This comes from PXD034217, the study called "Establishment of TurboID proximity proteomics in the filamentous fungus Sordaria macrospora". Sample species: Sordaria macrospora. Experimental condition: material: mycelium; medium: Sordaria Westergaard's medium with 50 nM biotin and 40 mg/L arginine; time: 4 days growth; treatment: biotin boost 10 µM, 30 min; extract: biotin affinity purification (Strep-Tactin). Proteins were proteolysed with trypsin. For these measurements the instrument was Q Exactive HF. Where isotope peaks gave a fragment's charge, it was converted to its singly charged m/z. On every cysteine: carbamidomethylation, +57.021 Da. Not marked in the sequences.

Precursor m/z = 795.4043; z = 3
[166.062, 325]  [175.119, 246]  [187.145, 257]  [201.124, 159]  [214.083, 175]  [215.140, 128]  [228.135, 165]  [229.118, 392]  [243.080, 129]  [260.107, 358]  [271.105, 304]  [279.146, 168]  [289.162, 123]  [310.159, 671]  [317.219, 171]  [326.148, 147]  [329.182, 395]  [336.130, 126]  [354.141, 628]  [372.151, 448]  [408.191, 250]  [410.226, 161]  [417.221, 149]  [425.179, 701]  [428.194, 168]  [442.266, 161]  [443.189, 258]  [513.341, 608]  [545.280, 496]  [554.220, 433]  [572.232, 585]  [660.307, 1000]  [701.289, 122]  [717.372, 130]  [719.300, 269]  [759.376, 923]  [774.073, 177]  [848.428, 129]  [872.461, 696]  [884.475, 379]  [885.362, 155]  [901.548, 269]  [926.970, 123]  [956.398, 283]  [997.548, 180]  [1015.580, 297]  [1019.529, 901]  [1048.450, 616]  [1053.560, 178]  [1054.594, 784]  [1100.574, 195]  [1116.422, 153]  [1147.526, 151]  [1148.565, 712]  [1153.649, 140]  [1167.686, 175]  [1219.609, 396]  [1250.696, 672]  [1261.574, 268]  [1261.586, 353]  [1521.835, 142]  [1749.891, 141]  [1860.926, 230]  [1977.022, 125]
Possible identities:
  (+27.99)-HIEVQLLGDNHGNIVHLYER, very low, 30%
Observed mass: 2383.191 Da
Fragment assignments: 166.062: b1 | 175.119: y1 | 279.146: b2 | 408.191: b3 | 717.372: y5 | 1053.560: y18(2+) | 1100.574: y9 | 1219.609: y10-H2O | 1749.891: y15 | 1860.926: y16-NH3 | 1977.022: y17